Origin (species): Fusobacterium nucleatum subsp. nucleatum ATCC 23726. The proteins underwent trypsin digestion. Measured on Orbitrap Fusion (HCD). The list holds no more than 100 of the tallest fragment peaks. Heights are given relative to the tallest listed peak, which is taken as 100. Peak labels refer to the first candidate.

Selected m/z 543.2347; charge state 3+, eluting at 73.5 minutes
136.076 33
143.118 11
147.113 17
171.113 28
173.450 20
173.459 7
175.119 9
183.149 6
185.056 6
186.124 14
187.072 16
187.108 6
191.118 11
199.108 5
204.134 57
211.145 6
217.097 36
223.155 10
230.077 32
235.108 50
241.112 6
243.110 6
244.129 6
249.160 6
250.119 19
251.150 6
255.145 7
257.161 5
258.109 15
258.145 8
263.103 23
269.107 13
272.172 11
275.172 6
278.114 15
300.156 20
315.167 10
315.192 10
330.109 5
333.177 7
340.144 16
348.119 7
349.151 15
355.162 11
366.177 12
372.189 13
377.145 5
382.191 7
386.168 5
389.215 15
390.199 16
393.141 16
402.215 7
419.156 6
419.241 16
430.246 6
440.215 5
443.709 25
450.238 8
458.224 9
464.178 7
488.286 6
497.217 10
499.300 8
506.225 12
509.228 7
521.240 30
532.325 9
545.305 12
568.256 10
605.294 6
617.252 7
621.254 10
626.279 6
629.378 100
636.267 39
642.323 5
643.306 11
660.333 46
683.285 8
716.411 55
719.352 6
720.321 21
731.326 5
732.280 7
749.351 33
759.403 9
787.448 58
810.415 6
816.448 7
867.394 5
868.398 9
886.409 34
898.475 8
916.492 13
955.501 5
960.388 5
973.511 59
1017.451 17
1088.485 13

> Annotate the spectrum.
147.11 = y1 +K, 204.13 = y2 +G, 333.18 = y3 +E, 390.20 = y4 +G, 521.24 = y5 +M, 636.27 = y6 +D, 749.35 = y7 +I, 886.41 = y8 +H, 443.71 = y8++, 1017.45 = y9 +M, 509.23 = y9++, 1088.49 = y10 +A, 626.28 = y11++ +Y, 263.10 = b2 +FD, 377.15 = b3 +N, 186.12 = y2-H2O, 187.11 = y2-NH3, 315.17 = y3-H2O, 372.19 = y4-H2O, 366.18 = y7-H2O++, 868.40 = y8-H2O, 235.11 = a2, 349.15 = a3, 340.14 = internal-AMH, 382.19 = internal-MHI, 393.14 = internal-DNY, 464.18 = internal-DNYA, 497.22 = internal-MHID, 136.08 = imm(Y)

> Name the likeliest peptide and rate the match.
FDNYAMHIDMGEGK - firm, 99%
Probable second peptide in the scan: LGEASPIFPR, charge 2, m/z 543.80; its peaks: 171.11 = b2, 175.12 = y1, 272.17 = y2, 300.16 = b3, 419.24 = y3, 458.22 = b5, 532.33 = y4, 629.38 = y5, 716.41 = y6, 787.45 = y7, 916.49 = y8, 973.51 = y9